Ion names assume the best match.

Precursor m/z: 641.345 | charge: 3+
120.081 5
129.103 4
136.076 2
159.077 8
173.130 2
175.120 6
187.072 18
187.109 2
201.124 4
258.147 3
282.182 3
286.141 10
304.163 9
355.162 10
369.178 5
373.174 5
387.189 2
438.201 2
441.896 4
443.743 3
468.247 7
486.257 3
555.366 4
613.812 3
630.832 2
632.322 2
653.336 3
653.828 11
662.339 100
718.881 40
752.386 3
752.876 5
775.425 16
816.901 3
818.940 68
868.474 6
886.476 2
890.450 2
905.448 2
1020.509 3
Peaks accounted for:
662.339: y11++
818.940: y14++
718.881: y12++
187.072: b2
775.425: y13++
653.828: y11-NH3++
286.141: b3
355.162: b4-H2O
304.163: y2
159.077: a2
468.247: b5-H2O
868.474: y15++
175.120: y1
373.174: b4
201.124: int SL
613.812: y10++
443.743: y7++
653.336: y11-H2O++
486.257: b5
258.147: a3
187.109: int VS
173.130: int SL-CO
886.476: y7
438.201: int PPQD
Best hit: DAVSLLPPQDRTPVEER
Conf.: 99%
Modifications: none
Elemental formula: C82H136N24O29
Protein match: Uncharacterized protein (DVU_1980, Q72AL2)
Location: 66-82

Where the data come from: Species in the dataset: Nitratidesulfovibrio vulgaris str. Hildenborough and Methanococcus maripaludis S2. The digestion used trypsin. Setup: Orbitrap Exploris 480, HCD.